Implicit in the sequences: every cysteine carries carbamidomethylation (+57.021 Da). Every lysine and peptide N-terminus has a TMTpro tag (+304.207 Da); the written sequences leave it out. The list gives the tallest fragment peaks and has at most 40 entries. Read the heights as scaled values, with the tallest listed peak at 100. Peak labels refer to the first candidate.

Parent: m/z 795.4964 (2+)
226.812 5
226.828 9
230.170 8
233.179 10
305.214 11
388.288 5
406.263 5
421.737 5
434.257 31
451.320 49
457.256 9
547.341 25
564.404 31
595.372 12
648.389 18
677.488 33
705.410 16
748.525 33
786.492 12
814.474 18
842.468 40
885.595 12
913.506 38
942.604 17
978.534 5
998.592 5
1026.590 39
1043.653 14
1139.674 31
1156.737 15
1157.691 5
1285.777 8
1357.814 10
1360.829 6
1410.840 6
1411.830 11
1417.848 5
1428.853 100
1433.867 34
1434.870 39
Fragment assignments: y1+ = 451.32, b5+ = 842.47, b7+ = 1026.59, b6+ = 913.51, y3+ = 677.49, y4+ = 748.53, b1+ = 434.26, b8+ = 1139.67, y2+ = 564.40, b2+ = 547.34, b3+ = 648.39, a5+ = 814.47, y6+ = 942.60, b4+ = 705.41, y8+ = 1156.74, y7+ = 1043.65, prec-H2O++ = 786.49, intact tag = 305.21, b6++ = 457.26, a1+ = 406.26, b5++ = 421.74, a7+ = 998.59
Proposed sequence: ELTGHALLK
Match confidence: 99%
Modifications: only the fixed ones
Molecular formula: C60[13C]14H126N14[15N]4O19
Share of listed intensity explained: 63%
Protein: Small ribosomal subunit protein uS4A (rpsD1, Q6MJ35)
Location: 86-94
Protein's organism: Bdellovibrio bacteriovorus
Residues the ladder does not order: none

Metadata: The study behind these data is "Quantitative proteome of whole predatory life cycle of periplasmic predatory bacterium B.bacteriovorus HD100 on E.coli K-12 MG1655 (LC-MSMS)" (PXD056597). Sample from Bdellovibrio bacteriovorus HD100. Experimental condition: strain: HD100 and K-12 MG1655; material: cell pellet; genotype: wild type; medium: Ca/HEPES buffer. Proteolysis: trypsin. Mass spectrometer used: Orbitrap Fusion Lumos.